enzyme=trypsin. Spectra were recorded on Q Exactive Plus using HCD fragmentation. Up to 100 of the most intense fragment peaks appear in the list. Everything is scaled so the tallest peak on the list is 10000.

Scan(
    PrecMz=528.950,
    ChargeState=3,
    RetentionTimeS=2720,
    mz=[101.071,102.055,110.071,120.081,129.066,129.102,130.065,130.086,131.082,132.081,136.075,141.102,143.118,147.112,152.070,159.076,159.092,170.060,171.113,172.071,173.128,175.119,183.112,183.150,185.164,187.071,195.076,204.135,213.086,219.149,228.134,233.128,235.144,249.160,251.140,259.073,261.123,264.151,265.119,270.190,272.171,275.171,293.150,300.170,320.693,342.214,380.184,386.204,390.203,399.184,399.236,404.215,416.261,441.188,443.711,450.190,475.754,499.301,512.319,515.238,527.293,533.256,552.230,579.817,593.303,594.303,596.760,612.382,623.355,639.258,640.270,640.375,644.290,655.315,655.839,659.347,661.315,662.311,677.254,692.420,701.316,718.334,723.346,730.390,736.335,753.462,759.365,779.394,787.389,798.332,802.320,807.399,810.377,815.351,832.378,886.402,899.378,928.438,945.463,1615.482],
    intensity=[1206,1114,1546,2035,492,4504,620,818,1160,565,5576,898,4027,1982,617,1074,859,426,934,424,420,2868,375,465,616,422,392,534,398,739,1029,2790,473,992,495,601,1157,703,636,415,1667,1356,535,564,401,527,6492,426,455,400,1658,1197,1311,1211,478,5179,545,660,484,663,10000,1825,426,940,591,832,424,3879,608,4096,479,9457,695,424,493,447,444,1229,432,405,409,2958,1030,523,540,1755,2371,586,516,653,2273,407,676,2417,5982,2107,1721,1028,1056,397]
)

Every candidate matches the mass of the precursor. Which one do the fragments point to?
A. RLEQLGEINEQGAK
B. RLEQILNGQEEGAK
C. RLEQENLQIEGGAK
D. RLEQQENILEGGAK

Answer: B (RLEQILNGQEEGAK). Compare the matched b and y ions: 10 for A, 16 for B, 7 for C and 7 for D.

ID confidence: almost certain, 99%
Peak assignments: imm. Q at 101.071; imm. E at 102.055; y1-H2O at 129.102; y1-NH3 at 130.086; y1 at 147.112; b4++ at 264.151; b2 at 270.190; y3 at 275.171; b5++ at 320.693; y4-H2O at 386.204; b3 at 399.236; y4 at 404.215; a4 at 499.301; b4 at 527.293; y5 at 533.256; a5 at 612.382; b5-NH3 at 623.355; b5 at 640.375; y6-NH3 at 644.290; b11++ at 655.839; y6 at 661.315; y7-NH3 at 701.316; y7 at 718.334; b6 at 753.462; y8-NH3 at 815.351; y8 at 832.378; y9-NH3 at 928.438; y9 at 945.463